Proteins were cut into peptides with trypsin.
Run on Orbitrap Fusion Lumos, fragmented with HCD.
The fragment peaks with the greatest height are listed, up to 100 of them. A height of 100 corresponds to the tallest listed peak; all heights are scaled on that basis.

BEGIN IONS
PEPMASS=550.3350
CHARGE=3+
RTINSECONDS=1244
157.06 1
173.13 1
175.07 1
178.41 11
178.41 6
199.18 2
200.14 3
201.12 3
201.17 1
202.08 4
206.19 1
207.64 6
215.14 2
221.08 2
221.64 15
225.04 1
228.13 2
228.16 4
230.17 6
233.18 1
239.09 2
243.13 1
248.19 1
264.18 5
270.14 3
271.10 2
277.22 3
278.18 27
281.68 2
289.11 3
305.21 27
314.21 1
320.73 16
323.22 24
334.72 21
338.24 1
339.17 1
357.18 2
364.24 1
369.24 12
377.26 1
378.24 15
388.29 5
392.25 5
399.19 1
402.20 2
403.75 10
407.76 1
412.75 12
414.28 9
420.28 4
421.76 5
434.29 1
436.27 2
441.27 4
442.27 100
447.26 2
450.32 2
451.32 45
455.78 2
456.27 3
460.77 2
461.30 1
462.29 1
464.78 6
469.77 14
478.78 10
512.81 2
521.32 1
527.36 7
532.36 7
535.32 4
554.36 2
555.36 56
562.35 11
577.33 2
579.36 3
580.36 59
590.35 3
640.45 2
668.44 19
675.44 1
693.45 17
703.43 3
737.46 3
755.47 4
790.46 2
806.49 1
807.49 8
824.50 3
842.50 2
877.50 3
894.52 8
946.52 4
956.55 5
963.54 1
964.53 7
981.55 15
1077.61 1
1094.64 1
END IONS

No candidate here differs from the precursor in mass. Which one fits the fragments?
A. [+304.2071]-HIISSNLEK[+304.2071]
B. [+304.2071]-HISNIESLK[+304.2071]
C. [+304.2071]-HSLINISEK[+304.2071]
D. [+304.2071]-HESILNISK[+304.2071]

The answer is A.

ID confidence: 0.99
Fragment assignments:
* 157.06 = int SS-18
* 173.13 = int IS-28
* 175.07 = int SS
* 200.14 = int NL-28
* 201.12 = int IS
* 202.08 = int SN
* 215.14 = int LE-28
* 221.64 = b1^2
* 228.13 = int NL
* 243.13 = int LE
* 271.10 = int SSN-18
* 278.18 = b2^2
* 281.68 = y2-18^2
* 289.11 = int SSN
* 305.21 = cleaved tag
* 314.21 = int IIS
* 334.72 = b3^2
* 339.17 = int NLE-18
* 357.18 = int NLE
* 369.24 = b4-18^2
* 378.24 = b4^2
* 402.20 = int ISSN
* 412.75 = b5-18^2
* 414.28 = a1
* 421.76 = b5^2
* 434.29 = y1-17
* 442.27 = b1
* 451.32 = y1
* 469.77 = b6-18^2
* 478.78 = b6^2
* 527.36 = a2
* 535.32 = b7^2
* 555.36 = b2
* 562.35 = y2-18
* 580.36 = y2
* 640.45 = a3
* 668.44 = b3
* 675.44 = y3-18
* 693.45 = y3
* 737.46 = b4-18
* 755.47 = b4
* 790.46 = y4-17
* 807.49 = y4
* 824.50 = b5-18
* 842.50 = b5
* 877.50 = y5-17
* 894.52 = y5
* 956.55 = b6
* 963.54 = y6-18
* 964.53 = y6-17
* 981.55 = y6
* 1077.61 = y7-17
* 1094.64 = y7